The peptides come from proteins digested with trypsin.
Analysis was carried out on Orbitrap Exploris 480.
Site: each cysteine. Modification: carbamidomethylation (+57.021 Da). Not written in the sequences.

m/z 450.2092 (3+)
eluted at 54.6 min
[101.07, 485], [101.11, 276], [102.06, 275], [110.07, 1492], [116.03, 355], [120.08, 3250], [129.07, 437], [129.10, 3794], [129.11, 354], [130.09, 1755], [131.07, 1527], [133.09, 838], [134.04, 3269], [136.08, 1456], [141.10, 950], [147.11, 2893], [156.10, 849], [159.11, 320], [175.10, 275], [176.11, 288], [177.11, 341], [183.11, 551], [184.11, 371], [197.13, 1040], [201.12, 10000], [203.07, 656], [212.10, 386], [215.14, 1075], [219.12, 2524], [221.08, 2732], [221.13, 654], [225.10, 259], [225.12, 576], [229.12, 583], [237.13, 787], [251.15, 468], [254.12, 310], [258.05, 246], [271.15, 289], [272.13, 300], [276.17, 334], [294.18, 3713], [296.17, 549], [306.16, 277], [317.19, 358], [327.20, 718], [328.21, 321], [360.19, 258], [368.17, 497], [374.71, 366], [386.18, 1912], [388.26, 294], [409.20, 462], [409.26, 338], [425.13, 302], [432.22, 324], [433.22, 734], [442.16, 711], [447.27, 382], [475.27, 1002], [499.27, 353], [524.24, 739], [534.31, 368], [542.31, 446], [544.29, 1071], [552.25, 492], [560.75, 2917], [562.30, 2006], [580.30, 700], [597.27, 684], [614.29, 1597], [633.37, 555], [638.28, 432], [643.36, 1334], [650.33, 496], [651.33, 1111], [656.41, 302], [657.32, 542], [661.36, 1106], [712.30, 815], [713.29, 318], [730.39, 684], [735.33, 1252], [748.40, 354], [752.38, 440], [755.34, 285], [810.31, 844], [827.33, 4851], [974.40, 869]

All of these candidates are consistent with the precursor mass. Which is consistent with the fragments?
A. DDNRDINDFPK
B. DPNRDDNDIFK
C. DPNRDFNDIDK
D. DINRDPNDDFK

D
Series b and y, matched ions: 1 for A, 4 for B, 2 for C and 11 for D.

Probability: 0.99
Annotated peaks:
m/z 201.12: a(2)
m/z 129.10: y(1)-18
m/z 294.18: y(2)
m/z 120.08: F immonium
m/z 560.75: y(9)^2+
m/z 147.11: y(1)
m/z 386.18: internal NRD
m/z 130.09: y(1)-17
m/z 614.29: b(5)
m/z 735.33: y(6)
m/z 524.24: y(4)
m/z 442.16: internal DPND
m/z 597.27: b(5)-17
m/z 229.12: b(2)
m/z 368.17: y(6)^2+
m/z 552.25: y(9)-17^2+
m/z 409.20: y(3)
m/z 638.28: y(5)
m/z 129.11: R immonium
m/z 499.27: b(4)
m/z 276.17: y(2)-18
m/z 101.11: K immonium